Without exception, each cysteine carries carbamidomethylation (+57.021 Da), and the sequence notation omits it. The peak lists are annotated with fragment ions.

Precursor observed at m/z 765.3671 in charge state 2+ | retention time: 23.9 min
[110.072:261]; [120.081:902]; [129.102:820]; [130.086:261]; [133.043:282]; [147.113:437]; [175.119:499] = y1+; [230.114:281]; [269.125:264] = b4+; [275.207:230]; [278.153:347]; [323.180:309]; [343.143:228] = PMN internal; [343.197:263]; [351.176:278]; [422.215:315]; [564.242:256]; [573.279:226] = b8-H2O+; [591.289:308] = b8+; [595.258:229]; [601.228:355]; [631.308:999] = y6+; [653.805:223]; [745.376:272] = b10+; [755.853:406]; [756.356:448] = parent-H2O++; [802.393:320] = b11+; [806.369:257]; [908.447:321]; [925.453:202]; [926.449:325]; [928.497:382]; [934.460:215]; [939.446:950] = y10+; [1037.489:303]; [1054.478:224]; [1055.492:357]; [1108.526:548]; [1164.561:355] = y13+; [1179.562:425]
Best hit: GPGGPPGAPGGPGGPMNR
Posterior probability: 90%
Modifications: none
Formula: C64H100N22O20S
Precursor error: -0.6 ppm
Explained intensity: 33%
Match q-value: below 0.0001
Neutral mass: 1528.720 Da
Probable co-eluting peptide: VGGHAAEYGAEALER (2+), giving b4+ 351.176, b5+ 422.215, y8+ 908.447, y9+ 1037.489, y10+ 1108.526, y11+ 1179.562

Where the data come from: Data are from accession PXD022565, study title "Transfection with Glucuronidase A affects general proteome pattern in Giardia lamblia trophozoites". The sample originates from Giardia duodenalis assemblage B. Experimental condition: strain: WBC6; material: trophozoites; genotype: wild type (untransfected); medium: modified TYI-S-33. Proteins were digested with trypsin. Fragmentation: HCD; instrument: Q Exactive HF.